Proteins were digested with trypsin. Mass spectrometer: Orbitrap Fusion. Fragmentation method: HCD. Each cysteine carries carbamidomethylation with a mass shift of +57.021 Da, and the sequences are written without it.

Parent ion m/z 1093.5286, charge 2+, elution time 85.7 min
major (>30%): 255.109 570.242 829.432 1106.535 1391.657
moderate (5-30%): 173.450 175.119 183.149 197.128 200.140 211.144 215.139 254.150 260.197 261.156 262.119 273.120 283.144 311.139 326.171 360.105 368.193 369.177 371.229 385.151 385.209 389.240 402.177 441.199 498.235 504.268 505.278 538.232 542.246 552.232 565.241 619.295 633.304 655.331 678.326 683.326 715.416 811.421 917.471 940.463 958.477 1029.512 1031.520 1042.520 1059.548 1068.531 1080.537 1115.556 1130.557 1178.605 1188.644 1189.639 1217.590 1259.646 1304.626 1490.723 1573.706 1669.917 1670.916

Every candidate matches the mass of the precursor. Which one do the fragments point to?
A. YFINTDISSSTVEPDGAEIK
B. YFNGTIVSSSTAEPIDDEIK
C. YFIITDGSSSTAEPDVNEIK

Chosen: B (YFNGTIVSSSTAEPIDDEIK). A count of matched b and y ions gives 3 for A, 13 for B and 4 for C.

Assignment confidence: 0.99
Fragment annotation: 260.197 (y2), 389.240 (y3), 504.268 (y4), 619.295 (y5), 829.432 (y7), 958.477 (y8), 1029.512 (y9), 1130.557 (y10), 1217.590 (y11), 1304.626 (y12), 1391.657 (y13), 1490.723 (y14), 311.139 (b2), 371.229 (y3-H2O), 811.421 (y7-H2O), 940.463 (y8-H2O), 565.241 (b5-H2O), 678.326 (b6-H2O), 283.144 (a2), 183.149 (int PI-CO), 197.128 (int TI-H2O), 211.144 (int PI), 215.139 (int TI), 255.109 (int NGT-H2O), 262.119 (int FN), 273.120 (int NGT), 326.171 (int PID), 360.105 (int DDE), 441.199 (int PIDD), 570.242 (int PIDDE), 683.326 (int PIDDEI)